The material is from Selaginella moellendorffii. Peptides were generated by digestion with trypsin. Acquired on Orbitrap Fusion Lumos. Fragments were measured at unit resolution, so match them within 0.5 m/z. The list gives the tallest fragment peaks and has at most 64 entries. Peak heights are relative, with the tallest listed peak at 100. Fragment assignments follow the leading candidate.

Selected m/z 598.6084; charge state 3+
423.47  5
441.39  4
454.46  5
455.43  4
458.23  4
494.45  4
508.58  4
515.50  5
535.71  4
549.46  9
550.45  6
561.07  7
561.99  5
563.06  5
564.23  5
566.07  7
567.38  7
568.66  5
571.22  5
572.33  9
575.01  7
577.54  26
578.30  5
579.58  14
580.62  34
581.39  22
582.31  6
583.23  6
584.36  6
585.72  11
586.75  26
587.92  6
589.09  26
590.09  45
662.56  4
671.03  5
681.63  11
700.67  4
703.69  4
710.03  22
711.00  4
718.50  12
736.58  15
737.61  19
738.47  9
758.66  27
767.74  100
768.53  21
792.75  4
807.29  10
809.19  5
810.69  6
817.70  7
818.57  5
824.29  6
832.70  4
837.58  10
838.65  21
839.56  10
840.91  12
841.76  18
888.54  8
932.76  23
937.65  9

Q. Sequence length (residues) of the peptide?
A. The peptide is 16 residues long.

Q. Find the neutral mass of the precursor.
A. 1792.803 Da, from (m/z − 1.00728) × 3.

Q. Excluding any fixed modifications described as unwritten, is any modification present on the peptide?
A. Yes. Reportable: oxidation on M2.

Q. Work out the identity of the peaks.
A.
y14(2+): 767.74
y10(2+): 580.62
y13(2+): 710.03
y15(2+): 840.91
y5: 718.50
y12(2+): 681.63
b8: 807.29

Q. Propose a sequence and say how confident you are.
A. IM[Oxidation]DGTTGDVAVDQYHR
Estimated probability: 0.99

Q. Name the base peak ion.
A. The peak at m/z 767.74 is y14(2+): the last 14 residues (DGTTGDVAVDQYHR), charge 2+.

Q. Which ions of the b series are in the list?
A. b8.